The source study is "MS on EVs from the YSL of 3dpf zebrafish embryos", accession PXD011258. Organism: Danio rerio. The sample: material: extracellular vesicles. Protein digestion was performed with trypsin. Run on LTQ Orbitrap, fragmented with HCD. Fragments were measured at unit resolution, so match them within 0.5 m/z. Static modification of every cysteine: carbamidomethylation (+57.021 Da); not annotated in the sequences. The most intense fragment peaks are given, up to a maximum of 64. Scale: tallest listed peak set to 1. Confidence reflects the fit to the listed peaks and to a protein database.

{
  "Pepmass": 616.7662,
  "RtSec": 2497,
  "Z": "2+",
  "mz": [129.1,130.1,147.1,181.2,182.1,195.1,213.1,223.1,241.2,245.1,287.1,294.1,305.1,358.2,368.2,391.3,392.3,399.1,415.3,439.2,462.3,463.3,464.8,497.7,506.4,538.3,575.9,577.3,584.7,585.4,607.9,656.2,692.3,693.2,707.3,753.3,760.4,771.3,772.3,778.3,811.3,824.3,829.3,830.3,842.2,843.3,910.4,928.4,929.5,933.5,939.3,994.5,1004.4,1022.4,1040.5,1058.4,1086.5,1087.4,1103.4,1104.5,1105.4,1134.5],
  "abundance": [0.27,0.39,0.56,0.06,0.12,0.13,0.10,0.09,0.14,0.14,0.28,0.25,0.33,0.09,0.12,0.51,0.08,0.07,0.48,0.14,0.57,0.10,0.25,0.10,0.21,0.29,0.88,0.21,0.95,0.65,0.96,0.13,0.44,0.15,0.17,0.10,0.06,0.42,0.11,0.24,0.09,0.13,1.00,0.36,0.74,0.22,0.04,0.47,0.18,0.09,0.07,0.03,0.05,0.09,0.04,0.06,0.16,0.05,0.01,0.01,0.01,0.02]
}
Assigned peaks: 829.3 -> y7 | 607.9 -> p-H2O++ | 842.2 -> b7 | 462.3 -> y4 | 147.1 -> y1 | 391.3 -> y3 | 415.3 -> y7++ | 928.4 -> y8 | 692.3 -> y6 | 771.3 -> b6 | 130.1 -> a1 | 830.3 -> y7 isotope | 305.1 -> b2 | 538.3 -> y9++ | 287.1 -> b2-H2O | 129.1 -> y1-H2O | 464.8 -> y8++ | 294.1 -> y2 | 843.3 -> b7 isotope | 577.3 -> y5 | 929.5 -> y8 isotope | 1086.5 -> b9 | 693.2 -> y6 isotope | 824.3 -> b7-H2O | 656.2 -> b5 | 772.3 -> b6 isotope | 463.3 -> y4 isotope | 753.3 -> b6-H2O | 811.3 -> y7-H2O | 392.3 -> y3 isotope | 939.3 -> b8 | 1087.4 -> b9 isotope | 910.4 -> y8-H2O
Possible sequences: {"[Acetyl]-DM[Oxidation]VHDDAPFK": "80%", "anything else": "20%"}